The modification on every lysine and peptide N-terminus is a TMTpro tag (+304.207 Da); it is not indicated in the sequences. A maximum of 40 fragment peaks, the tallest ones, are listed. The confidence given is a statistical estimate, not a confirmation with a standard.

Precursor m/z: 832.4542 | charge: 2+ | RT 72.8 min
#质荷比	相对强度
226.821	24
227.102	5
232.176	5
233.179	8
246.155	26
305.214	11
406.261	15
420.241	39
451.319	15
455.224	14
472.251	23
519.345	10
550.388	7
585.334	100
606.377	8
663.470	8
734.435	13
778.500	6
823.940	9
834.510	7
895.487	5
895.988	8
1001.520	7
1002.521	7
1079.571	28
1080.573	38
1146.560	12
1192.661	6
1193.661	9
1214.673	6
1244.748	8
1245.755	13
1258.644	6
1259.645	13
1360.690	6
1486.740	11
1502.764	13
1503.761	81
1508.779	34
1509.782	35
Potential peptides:
#1 TLSQVMDIPEAR | 99%
Precursor mass error: +0.2 ppm
Share of listed intensity explained: 40%
Backbone bonds with an ion: 7 of 11
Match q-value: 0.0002
Protein match: NADH dehydrogenase I chain E (nuoE, Q6MIR6)
Taxon: Bdellovibrio bacteriovorus
Annotation: {"585.334": "y5", "1079.571": "b7", "246.155": "y2", "472.251": "y4", "406.261": "b1", "455.224": "y4-NH3", "734.435": "b4", "305.214": "intact tag", "519.345": "b2", "823.940": "prec-NH3++", "1193.661": "b8 isotope", "606.377": "b3", "1192.661": "b8", "1258.644": "y11"}

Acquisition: Source organism: Bdellovibrio bacteriovorus HD100. The sample: strain: HD100 and K-12 MG1655; material: cell pellet; genotype: wild type; medium: Ca/HEPES buffer. Protease for the digest: trypsin. Instrument | Orbitrap Fusion Lumos.